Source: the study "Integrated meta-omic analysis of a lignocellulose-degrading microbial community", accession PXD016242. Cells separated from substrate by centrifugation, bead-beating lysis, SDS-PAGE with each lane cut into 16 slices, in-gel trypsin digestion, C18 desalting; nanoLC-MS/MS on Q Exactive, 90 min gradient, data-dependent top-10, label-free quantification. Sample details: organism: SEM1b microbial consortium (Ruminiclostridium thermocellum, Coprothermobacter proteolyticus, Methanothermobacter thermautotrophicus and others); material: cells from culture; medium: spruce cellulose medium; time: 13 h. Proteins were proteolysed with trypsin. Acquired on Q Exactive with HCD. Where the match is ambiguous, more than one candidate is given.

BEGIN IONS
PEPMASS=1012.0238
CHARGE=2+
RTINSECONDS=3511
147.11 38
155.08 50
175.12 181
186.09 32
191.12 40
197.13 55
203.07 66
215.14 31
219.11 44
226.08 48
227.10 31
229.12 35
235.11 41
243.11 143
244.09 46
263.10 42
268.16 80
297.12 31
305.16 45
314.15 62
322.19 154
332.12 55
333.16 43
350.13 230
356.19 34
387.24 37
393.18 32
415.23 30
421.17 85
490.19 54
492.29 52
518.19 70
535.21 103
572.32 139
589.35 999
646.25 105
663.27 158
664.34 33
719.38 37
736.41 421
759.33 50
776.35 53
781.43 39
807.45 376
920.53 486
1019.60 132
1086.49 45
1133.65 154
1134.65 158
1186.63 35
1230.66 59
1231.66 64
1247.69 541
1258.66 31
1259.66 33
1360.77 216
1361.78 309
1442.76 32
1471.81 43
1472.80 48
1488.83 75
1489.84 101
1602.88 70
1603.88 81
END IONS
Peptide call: SDFANQINNVLAFPGIFR
Est. probability: 99%
Modified residues: none | Formula: C93H139N25O26 | Mass error: +0.4 ppm | Cleavages seen: 15 of 17 | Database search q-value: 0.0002 | From protein: NAD-dependent malic enzyme (Cst_c27250, L7VN81)
Identified fragments:
mz,ion
589.35,y(5)
1247.69,y(11)
920.53,y(8)
736.41,y(6)
807.45,y(7)
1361.78,y(12) M+1
350.13,b(3)
1360.77,y(12)
175.12,y(1)
663.27,b(6)
1134.65,y(10) M+1
322.19,y(2)
1133.65,y(10)
243.11,int(NQ)
572.32,y(5)-NH3
1019.60,y(9)
646.25,b(6)-NH3
535.21,b(5)
1489.84,y(13) M+1
421.17,b(4)
1603.88,y(14) M+1
268.16,int(PGI)
1488.83,y(13)
1602.88,y(14)
518.19,b(5)-NH3
203.07,b(2)
1231.66,y(11)-NH3 M+1
314.15,int(ANQ)
1230.66,y(11)-NH3
332.12,b(3)-H2O
776.35,b(7)
492.29,y(4)
155.08,int(PG)
759.33,b(7)-NH3
1472.80,y(13)-NH3 M+1
305.16,y(2)-NH3
1086.49,b(10)-NH3
219.11,int(FA)
1471.81,y(13)-NH3
333.16,int(FAN)
263.10,int(DF)
235.11,int(DF-CO)
191.12,int(FA-CO)
719.38,y(6)-NH3
356.19,int(NQI)
393.18,a(4)
186.09,int(AN)
415.23,int(FPGI)